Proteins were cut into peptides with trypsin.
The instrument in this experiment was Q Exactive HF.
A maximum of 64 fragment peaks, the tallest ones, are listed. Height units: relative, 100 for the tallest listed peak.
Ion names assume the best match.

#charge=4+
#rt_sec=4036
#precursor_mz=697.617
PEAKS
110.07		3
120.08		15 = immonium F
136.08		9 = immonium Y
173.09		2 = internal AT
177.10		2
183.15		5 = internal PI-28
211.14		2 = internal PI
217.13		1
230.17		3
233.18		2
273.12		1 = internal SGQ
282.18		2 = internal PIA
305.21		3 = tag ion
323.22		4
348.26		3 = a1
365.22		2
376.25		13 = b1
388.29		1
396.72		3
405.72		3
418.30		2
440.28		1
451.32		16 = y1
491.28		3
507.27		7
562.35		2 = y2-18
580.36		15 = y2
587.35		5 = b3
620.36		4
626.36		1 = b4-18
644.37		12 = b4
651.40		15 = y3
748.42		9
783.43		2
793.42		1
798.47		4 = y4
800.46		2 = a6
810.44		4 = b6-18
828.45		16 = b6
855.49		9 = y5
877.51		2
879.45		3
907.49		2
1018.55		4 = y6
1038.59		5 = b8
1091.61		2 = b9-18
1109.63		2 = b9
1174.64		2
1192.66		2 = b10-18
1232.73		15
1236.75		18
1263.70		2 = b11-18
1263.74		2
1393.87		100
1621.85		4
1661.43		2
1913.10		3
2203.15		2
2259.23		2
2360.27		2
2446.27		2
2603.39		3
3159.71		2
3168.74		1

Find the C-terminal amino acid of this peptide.
Lysine, K.

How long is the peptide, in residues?
Residues: 22.

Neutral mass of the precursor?
2786.439 Da, i.e. (m/z − 1.00728) × 4.

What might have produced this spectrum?
(tmtpro)-APNGPSPIATASGQSEYGFAEK(tmtpro)
Certainty: secure, 99%

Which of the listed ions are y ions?
y1, y2, y3, y4, y5 and y6.

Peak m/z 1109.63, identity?
Ion: b9. m/z: 1109.63. Corresponds to the first 9 residues (APNGPSPIA), charge 1+.